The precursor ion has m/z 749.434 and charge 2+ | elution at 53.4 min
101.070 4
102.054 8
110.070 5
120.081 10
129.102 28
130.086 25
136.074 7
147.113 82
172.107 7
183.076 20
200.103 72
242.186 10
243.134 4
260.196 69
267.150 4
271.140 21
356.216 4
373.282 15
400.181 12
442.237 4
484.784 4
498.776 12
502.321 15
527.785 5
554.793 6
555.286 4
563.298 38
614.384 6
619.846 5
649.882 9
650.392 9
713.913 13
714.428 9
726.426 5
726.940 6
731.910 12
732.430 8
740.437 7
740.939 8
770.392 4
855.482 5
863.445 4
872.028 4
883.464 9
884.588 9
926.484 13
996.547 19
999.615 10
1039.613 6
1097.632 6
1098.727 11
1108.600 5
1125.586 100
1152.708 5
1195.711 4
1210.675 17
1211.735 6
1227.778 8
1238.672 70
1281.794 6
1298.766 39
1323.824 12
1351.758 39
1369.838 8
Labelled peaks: 147.113: y1 +K, 260.196: y2 +L, 373.282: y3 +I, 502.321: y4 +E, 884.588: y7 +RLL, 999.615: y8 +D, 1298.766: y11 +AEV, 649.882: y11(2+), 713.913: y12(2+) +Q, 200.103: b2 +AQ, 271.140: b3 +A, 400.181: b4 +E, 883.464: b8, 442.237: b8(2+), 996.547: b9 +L, 498.776: b9(2+), 1125.586: b10 +E, 563.298: b10(2+), 1238.672: b11 +I, 619.846: b11(2+), 1351.758: b12 +L, 129.102: y1-H2O, 130.086: y1-NH3, 242.186: y2-H2O, 183.076: b2-NH3, 172.107: a2, 1210.675: a11, 740.437: p-H2O(2+), 243.134: internal-LE, 356.216: internal-LLE, 101.070: imm. Q, 102.054: imm. E, 740.939: p-H2O(2+) M+1
Match: AQAEVDRLLEILK
P(correct): 99%
Modified residues: none
Molecular formula: C66H116N18O21
Monoisotopic mass: 1496.8562 Da
Bond coverage: 11 of 12

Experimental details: The origin of the sample is Homo sapiens. The proteins had been digested by trypsin. The spectra were recorded with HCD fragmentation.